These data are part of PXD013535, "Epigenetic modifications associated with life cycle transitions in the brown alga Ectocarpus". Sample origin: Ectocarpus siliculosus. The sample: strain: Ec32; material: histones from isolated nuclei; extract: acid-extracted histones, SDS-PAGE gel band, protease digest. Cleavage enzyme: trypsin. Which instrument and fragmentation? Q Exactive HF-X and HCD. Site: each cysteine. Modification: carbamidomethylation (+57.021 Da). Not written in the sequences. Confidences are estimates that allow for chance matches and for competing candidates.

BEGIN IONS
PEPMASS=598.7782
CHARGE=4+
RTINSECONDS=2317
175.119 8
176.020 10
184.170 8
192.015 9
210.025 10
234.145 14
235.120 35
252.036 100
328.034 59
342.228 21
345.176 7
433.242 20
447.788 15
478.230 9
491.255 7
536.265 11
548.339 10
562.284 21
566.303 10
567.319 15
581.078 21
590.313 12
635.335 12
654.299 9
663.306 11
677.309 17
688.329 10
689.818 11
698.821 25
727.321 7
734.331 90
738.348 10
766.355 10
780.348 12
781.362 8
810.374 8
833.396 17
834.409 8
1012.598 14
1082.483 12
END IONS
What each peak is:
234.15  y2
433.24  y4
562.28  y5
677.31  y6
734.33  y7
833.40  y8
235.12  b2
536.27  b5
635.34  b6
1082.48  b10
663.31  b12++
698.82  b13++
780.35  b14++
345.18  y3-NH3
654.30  b12-H2O++
689.82  b13-H2O++
478.23  int KDAY
What it could be:
#1 HPGIMVGM(ox)DQKDAYVGDEAQSK 0.98
Elemental formula: C100H158N28O36S2 | Theoretical neutral mass: 2391.0835 Da | Precursor error: +0.1 ppm | Protein match: Actin (ACT1, D7FQK6) | Organism: Ectocarpus siliculosus